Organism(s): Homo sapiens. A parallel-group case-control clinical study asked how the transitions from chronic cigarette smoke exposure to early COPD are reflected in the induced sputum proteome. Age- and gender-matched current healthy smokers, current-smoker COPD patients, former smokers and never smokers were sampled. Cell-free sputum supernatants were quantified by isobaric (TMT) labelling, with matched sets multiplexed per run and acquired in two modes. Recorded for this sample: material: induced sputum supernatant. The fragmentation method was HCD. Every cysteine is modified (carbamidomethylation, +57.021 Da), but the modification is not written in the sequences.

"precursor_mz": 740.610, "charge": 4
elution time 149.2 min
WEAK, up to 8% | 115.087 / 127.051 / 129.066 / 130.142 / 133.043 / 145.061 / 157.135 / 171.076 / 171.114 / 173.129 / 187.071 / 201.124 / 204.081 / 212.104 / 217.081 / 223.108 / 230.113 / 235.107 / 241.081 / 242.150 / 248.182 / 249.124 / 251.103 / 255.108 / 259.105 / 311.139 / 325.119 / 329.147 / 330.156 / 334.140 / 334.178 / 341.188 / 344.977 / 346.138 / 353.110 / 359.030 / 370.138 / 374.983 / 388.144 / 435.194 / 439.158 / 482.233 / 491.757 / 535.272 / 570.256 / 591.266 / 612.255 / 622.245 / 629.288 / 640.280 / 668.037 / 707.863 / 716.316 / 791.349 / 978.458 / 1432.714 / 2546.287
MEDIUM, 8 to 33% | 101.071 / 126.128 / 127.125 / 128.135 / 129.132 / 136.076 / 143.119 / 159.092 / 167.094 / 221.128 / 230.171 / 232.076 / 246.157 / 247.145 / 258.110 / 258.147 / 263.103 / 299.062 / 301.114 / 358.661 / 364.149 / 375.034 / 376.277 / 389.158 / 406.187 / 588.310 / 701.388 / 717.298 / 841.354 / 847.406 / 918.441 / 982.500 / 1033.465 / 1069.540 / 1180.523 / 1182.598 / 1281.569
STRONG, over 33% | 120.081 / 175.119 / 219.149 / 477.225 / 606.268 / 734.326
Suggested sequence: IMTVGEKVFSSNGQSITFDAIQEACAR - 90%
PTMs: only the fixed ones | Molecular formula: C126H203N35O43S2 | Theoretical neutral mass: 2958.4215 Da | Backbone bonds with an ion: 11 of 26 | Measured neutral mass: 2958.411 Da | Residues the ladder does not order: I1-I16
Peak assignments: [(101.07, "Imm-Q"), (120.08, "Imm-F"), (133.04, "Imm-C(cam)"), (173.13, "int(TV-CO)"), (175.12, "y1"), (187.07, "int(GE)"), (201.12, "int(TV)"), (204.08, "int(AC-CO)"), (219.15, "int(VF-CO)"), (221.13, "int(TF-CO)"), (230.11, "int(QE-CO)"), (232.08, "int(AC)"), (235.11, "int(FS)"), (242.15, "int(IQ)"), (246.16, "y2"), (247.15, "int(VF)"), (249.12, "int(TF)"), (258.11, "int(QE)"), (258.15, "int(EK)"), (259.11, "int(SNG)"), (263.10, "int(FD)"), (329.15, "int(QEA)"), (334.14, "int(FDA)"), (334.18, "int(VFS)"), (346.14, "int(SSNG)"), (358.66, "y6-H2O²⁺"), (364.15, "int(TFD)"), (389.16, "y3-NH3"), (406.19, "y3"), (477.23, "y4"), (606.27, "y5"), (716.32, "y6-H2O"), (717.30, "y6-NH3"), (734.33, "y6"), (847.41, "y7"), (918.44, "y8"), (1033.47, "y9"), (1180.52, "y10"), (1281.57, "y11")]